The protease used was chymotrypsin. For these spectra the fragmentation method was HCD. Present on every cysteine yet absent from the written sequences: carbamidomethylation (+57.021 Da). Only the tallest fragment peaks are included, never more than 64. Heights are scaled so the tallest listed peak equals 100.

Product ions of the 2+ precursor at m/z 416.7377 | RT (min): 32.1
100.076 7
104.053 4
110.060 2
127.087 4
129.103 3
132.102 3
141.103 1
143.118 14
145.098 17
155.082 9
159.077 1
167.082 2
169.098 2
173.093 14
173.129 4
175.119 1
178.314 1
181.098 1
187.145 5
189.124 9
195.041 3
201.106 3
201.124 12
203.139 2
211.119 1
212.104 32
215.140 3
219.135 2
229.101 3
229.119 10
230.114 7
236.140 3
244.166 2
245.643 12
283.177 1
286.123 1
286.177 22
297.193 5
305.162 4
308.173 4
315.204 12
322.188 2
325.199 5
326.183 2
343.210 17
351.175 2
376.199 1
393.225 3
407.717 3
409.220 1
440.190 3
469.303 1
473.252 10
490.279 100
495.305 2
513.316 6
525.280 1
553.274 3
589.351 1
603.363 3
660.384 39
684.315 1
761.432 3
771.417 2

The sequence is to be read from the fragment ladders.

For the precursor at m/z 416.7377 in charge state 2+, the neutral mass is 831.461 Da.

The y-ion series, read from the C-terminus, with a start of 19.018 (water plus a proton):
y2 322.188: +303.170 = possibly F + R (order not shown)
y3 393.225: +71.037 = A
y4 490.279: +97.054 = P
y5 603.363: +113.084 = L/I
y6 660.384: +57.021 = G
y7 761.432: +101.048 = T
Subtracting the last y ion from MH+: 71.04 = A

The b ions, taken from the N-terminus, build up from a proton (1.007):
b2 173.093: +172.086 = possibly A + T (order not shown)
b3 230.114: +57.021 = G

So far the sequence reads ATGLPA[303.170 Da], with masses in place of the unread parts. Read L as L or I.

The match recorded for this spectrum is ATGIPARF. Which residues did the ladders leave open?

Gap 303.170 -> RF (303.170)
Its calculated mass is 831.460 Da, and the precursor gives 831.461.

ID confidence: very strong, 99%
Interpreted peaks:
m/z 141.103: int PA-CO
m/z 145.098: a2
m/z 155.082: b2-H2O
m/z 159.077: int TG
m/z 169.098: int PA
m/z 173.093: b2
m/z 212.104: b3-H2O
m/z 230.114: b3
m/z 245.643: y4^2
m/z 305.162: y2-NH3
m/z 322.188: y2
m/z 325.199: int PAR
m/z 376.199: y3-NH3
m/z 393.225: y3
m/z 473.252: y4-NH3
m/z 490.279: y4
m/z 603.363: y5
m/z 660.384: y6
m/z 761.432: y7